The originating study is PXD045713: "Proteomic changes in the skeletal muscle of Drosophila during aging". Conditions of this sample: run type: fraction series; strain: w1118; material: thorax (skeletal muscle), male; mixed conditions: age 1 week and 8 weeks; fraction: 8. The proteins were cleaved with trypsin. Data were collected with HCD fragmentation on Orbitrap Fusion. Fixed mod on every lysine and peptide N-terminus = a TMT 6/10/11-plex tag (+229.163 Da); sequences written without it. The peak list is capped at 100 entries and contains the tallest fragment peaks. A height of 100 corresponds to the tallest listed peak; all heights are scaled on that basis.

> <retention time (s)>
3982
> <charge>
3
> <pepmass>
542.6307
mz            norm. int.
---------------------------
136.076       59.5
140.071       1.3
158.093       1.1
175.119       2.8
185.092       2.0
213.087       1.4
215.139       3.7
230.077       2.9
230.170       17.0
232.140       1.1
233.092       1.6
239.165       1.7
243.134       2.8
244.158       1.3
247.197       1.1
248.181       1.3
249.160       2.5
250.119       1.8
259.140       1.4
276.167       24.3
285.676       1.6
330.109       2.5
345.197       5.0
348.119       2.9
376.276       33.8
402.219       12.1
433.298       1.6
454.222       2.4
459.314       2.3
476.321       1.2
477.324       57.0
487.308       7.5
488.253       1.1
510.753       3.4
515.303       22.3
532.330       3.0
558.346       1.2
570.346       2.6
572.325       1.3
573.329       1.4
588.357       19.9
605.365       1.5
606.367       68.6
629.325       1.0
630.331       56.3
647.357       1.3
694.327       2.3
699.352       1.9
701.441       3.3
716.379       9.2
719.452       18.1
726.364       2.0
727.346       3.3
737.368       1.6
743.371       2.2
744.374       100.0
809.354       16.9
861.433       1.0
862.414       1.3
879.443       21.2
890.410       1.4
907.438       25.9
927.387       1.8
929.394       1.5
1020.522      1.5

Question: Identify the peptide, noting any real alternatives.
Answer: DGLDNYLETK
Conf.: 0.99

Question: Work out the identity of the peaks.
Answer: 744.374 is b5 | 606.367 is y3 | 136.076 is Y immonium | 477.324 is y2 | 630.331 is b4 | 376.276 is y1 | 907.438 is b6 | 515.303 is b3 | 879.443 is a6 | 588.357 is y3-H2O | 719.452 is y4 | 230.170 is intact tag | 402.219 is b2 | 716.379 is a5 | 487.308 is a3 | 345.197 is b1 | 215.139 is int(LE-CO) | 701.441 is y4-H2O | 727.346 is b5-NH3 | 230.077 is int(DN) | 243.134 is int(LE) | 459.314 is y2-H2O | 726.364 is b5-H2O | 239.165 is y2^2 | 1020.522 is b7 | 890.410 is b6-NH3